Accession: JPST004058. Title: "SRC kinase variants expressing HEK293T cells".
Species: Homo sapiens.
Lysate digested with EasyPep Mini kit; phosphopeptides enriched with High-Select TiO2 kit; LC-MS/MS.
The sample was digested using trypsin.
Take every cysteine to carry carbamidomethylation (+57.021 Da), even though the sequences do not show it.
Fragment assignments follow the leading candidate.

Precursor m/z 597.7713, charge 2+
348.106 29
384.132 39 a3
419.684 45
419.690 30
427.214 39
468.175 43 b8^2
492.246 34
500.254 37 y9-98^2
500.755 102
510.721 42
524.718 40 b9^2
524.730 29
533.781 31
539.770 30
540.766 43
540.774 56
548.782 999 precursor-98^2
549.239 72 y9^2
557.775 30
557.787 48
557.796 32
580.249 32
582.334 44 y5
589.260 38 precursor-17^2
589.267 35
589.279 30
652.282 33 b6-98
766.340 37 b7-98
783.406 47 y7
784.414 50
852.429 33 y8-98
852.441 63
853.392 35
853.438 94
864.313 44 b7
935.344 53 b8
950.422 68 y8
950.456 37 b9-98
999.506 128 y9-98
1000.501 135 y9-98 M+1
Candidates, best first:
1. PFS[Phospho]NSHNALK - very likely, 85%
2. PFSNS[Phospho]HNALK - long shot, 10%
The peaks do not settle the modification site.
Molecular formula: C49H76N15O18P
Precursor mass error: +4.2 ppm
Share of listed intensity explained: 67%
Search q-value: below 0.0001
Source protein: Creatine kinase B-type (CKB, P12277)
Location: 2-11
Species: Homo sapiens